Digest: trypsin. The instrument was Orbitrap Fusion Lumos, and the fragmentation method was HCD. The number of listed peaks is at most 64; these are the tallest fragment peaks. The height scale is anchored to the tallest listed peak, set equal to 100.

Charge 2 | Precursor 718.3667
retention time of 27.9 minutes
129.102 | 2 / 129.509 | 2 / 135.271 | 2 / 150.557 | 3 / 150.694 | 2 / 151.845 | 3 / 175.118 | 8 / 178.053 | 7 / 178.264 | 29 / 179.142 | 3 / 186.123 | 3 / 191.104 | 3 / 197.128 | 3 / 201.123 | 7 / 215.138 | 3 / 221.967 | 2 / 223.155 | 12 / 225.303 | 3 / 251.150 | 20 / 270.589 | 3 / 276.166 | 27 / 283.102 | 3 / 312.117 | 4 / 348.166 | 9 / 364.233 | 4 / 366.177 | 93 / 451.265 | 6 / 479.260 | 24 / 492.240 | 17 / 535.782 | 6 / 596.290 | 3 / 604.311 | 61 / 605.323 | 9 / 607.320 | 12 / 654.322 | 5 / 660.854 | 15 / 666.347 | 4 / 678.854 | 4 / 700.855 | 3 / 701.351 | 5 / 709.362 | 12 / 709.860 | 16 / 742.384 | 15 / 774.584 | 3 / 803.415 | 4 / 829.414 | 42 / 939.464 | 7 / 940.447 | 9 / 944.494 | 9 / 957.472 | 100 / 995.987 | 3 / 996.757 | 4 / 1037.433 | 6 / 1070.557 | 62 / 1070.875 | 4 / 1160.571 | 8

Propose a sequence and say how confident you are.
DLHIQSHISETR (0.99)

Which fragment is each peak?
y1+ at 175.118, a2+ at 201.123, int(LH-CO) at 223.155, int(LH) at 251.150, y2+ at 276.166, b3-H2O+ at 348.166, int(LHI) at 364.233, b3+ at 366.177, a4+ at 451.265, b4+ at 479.260, y4+ at 492.240, y9++ at 535.782, y10++ at 604.311, y5+ at 605.323, b5+ at 607.320, y11++ at 660.854, p-H2O++ at 709.362, p-NH3++ at 709.860, y6+ at 742.384, y7+ at 829.414, y8-H2O+ at 939.464, y8-NH3+ at 940.447, b8+ at 944.494, y8+ at 957.472, y9+ at 1070.557, b10+ at 1160.571